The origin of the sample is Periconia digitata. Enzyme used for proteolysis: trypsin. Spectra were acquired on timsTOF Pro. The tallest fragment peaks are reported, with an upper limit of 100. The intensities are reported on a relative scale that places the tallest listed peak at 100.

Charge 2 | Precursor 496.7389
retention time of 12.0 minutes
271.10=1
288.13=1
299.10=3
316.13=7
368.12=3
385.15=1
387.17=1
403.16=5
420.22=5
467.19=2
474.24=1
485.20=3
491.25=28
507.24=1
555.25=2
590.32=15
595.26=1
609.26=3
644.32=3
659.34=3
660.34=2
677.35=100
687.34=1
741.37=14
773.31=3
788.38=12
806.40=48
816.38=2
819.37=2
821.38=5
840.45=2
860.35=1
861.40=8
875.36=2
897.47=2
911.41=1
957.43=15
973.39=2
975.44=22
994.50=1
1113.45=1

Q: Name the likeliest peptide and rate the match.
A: WESVASASR (99%)

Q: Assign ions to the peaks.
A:
- y(4), 420.22
- y(5), 491.25
- y(6), 590.32
- y(7), 677.35
- y(8), 806.40
- b(2), 316.13
- b(3), 403.16
- y(7)-H2O, 659.34
- y(8)-H2O, 788.38
- b(3)-H2O, 385.15
- b(5)-H2O, 555.25

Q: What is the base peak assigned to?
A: What appears at m/z 677.35 is y(7), namely the last 7 residues (SVASASR), charge 1+.

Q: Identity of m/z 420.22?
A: The annotation at m/z 420.22 is y(4), which stands for the last 4 residues (SASR), charge 1+.